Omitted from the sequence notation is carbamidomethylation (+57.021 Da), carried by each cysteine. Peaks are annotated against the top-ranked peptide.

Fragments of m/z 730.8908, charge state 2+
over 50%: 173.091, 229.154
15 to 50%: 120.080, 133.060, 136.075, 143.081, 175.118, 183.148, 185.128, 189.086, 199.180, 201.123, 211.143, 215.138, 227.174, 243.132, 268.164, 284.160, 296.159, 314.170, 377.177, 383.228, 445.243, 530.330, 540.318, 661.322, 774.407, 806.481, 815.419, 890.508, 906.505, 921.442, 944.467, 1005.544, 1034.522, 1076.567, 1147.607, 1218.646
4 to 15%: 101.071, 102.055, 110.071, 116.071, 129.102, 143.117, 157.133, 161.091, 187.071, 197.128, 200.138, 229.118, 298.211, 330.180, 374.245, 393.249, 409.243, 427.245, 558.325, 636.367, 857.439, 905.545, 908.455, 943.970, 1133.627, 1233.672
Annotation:
| m/z | ion |
|---|---|
| 101.071 | immonium Q |
| 102.055 | a1 |
| 175.118 | y1 |
| 215.138 | a2 |
| 243.132 | b2 |
| 296.159 | b3-H2O |
| 298.211 | internal-LAL |
| 314.170 | b3 |
| 377.177 | y3 |
| 409.243 | b4-H2O |
| 445.243 | internal-ALLM[Oxidation] |
| 661.322 | y6 |
| 774.407 | y7 |
| 857.439 | y8-CH4SO |
| 921.442 | y8 |
| 1034.522 | y9 |
| 1147.607 | y10 |
| 1218.646 | y11 |
Proposed peptides:
- ELALLM[Oxidation]LGQVSDR, 99%
Mods: oxidation on M6; Elemental formula: C62H109N17O21S; Monoisotopic mass: 1459.7705 Da; Share of listed intensity explained: 32%; Cleavages seen: 8 of 12; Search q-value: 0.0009; Observed mass: 1459.767 Da

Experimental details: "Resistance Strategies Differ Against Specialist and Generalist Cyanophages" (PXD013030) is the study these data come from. Sample conditions: organism: Synechococcus; treatment: cyanophage infection. Proteins were digested with trypsin. Acquisition: HCD on Q Exactive.